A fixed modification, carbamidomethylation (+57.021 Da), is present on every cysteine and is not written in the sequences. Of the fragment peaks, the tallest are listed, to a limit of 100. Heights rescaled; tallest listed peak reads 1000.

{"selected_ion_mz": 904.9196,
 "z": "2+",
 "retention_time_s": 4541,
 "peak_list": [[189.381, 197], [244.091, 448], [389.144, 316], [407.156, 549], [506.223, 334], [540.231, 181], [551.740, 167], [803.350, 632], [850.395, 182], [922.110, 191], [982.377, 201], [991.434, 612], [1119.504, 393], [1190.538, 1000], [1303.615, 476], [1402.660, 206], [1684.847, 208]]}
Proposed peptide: ENYVIAQSTPTDEEGR
ID confidence: fairly high, 90%
PTMs: none | Error: +1.2 ppm | Share of listed intensity explained: 82% | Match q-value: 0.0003 | Measured neutral mass: 1807.825 Da
Assigned peaks:
- b2, 244.091
- b3-H2O, 389.144
- b3, 407.156
- b4, 506.223
- y10-NH3++, 551.740
- y7, 803.350
- y9, 991.434
- y10, 1119.504
- y11, 1190.538
- y12, 1303.615
- y13, 1402.660

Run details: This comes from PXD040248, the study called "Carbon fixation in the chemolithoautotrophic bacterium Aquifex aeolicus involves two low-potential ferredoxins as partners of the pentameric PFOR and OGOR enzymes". Source species: Aquifex aeolicus. Experimental condition: strain: VF5; material: cells; medium: SME mineral medium with thiosulfate under H2/CO2; time: late exponential phase; extract: total protein extract (5% SDS), S-Trap digestion. Proteins were subjected to digestion with trypsin. MS instrument: Q Exactive | fragmentation: HCD.